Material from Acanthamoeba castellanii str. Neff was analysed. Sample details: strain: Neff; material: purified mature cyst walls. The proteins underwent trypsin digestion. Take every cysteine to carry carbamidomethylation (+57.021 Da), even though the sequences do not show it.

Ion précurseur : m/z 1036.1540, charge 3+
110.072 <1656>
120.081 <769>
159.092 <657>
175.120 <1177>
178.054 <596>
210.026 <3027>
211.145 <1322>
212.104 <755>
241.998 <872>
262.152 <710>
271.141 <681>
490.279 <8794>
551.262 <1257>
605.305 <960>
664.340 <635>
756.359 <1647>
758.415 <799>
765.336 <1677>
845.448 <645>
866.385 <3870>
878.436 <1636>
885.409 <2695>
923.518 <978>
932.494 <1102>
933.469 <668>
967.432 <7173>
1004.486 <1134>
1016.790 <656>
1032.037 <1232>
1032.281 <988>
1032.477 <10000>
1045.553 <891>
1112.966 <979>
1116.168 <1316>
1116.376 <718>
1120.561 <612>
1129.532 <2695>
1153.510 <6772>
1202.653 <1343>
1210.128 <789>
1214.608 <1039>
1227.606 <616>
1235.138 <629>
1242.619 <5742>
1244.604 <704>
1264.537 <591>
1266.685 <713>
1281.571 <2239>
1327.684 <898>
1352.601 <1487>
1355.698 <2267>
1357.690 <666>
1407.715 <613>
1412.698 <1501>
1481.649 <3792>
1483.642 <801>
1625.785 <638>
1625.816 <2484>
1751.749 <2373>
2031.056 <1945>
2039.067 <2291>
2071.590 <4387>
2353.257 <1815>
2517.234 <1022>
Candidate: ALNRADDEFPLIGNVEAQWTTCDPFAR, fairly confident, 90%
Modifications: only the fixed ones
Monoisotopic mass: 3105.4614 Da
Species: Acanthamoeba castellanii
Neutral mass: 3105.440 Da
Interpreted peaks: 120.08 is imm(F); 159.09 is imm(W); 175.12 is y(1); 211.15 is int. PL; 271.14 is int. GNV; 490.28 is y(4); 605.31 is y(5); 756.36 is b(7); 765.34 is y(6); 866.39 is y(7); 885.41 is b(8); 967.43 is y(8); 1004.49 is a(9); 1032.48 is b(9); 1129.53 is b(10); 1153.51 is y(9); 1242.62 is b(11); 1264.54 is y(10)-NH3; 1281.57 is y(10); 1352.60 is y(11); 1355.70 is b(12); 1481.65 is y(12)